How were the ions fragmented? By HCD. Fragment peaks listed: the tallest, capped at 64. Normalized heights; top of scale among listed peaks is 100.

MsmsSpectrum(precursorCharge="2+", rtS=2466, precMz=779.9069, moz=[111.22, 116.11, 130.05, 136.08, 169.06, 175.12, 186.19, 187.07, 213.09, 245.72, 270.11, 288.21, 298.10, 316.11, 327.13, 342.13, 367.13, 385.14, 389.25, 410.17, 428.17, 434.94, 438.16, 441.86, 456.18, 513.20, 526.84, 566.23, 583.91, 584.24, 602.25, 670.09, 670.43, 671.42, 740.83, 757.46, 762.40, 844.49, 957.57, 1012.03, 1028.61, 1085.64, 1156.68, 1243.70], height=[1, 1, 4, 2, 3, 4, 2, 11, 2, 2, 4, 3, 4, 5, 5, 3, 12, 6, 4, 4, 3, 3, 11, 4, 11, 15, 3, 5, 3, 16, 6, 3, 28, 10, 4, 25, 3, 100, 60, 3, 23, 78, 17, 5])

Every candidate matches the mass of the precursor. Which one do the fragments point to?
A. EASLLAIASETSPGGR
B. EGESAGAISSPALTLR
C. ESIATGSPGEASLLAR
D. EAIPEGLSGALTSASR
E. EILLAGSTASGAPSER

Candidate B.

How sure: near certain
Marked peaks: 169.06 b(2)-H2O; 175.12 y(1); 187.07 b(2); 288.21 y(2); 298.10 b(3)-H2O; 316.11 b(3); 385.14 b(4)-H2O; 389.25 y(3); 456.18 b(5)-H2O; 513.20 b(6)-H2O; 584.24 b(7)-H2O; 602.25 b(7); 670.43 y(6); 757.46 y(7); 844.49 y(8); 957.57 y(9); 1028.61 y(10); 1085.64 y(11); 1156.68 y(12); 1243.70 y(13)